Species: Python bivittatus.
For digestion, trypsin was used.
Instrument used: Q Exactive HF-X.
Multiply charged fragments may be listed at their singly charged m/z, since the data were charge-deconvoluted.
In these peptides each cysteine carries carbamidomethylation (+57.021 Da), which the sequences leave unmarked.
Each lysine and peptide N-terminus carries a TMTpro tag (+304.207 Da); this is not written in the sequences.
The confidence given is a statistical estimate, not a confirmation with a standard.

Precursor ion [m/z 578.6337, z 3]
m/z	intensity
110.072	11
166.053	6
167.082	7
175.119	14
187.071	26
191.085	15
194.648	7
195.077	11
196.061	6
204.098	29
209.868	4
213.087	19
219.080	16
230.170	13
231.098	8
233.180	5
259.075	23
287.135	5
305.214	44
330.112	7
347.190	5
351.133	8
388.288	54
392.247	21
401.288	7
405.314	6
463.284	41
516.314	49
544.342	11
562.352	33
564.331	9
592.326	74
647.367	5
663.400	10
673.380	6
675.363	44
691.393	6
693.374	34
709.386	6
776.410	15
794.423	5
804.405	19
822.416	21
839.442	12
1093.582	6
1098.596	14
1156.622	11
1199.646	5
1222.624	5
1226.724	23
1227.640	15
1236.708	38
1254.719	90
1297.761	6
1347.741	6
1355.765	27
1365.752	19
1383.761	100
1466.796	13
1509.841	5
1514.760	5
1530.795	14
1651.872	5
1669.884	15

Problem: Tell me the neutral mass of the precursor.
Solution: 1732.879 Da, where the mass equals 3 times (m/z − 1.00728).

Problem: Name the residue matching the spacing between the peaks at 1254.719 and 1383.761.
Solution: Subtraction gives 129.042, which matches the residue mass of glutamate (E) (129.043).

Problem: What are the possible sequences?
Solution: {"SAETEKEM[Oxidation]AN": "99%"}

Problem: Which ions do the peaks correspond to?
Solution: 1383.761 b7 | 1254.719 b6 | 592.326 b3 | 675.363 b4-H2O | 305.214 tag ion | 463.284 b2 | 1236.708 b6-H2O | 693.374 b4 | 562.352 EK internal | 204.098 y2 | 1355.765 a7 | 187.071 y2-NH3 | 1226.724 a6 | 392.247 b1 | 822.416 b5 | 213.087 ET-H2O internal | 1365.752 b7-H2O | 804.405 b5-H2O | 219.080 M[Oxidation]A internal | 191.085 M[Oxidation]A-CO internal | 1530.795 b8 | 1466.796 b8-CH4SO | 544.342 EK-H2O internal | 663.400 TEK internal | 564.331 a3 | 231.098 ET internal | 351.133 y3 | 709.386 KEM[Oxidation] internal | 691.393 EKE internal | 673.380 EKE-H2O internal | 794.423 a5 | 287.135 y3-CH4SO

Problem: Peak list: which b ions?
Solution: b1, b2, b3, b4, b5, b6, b7 and b8.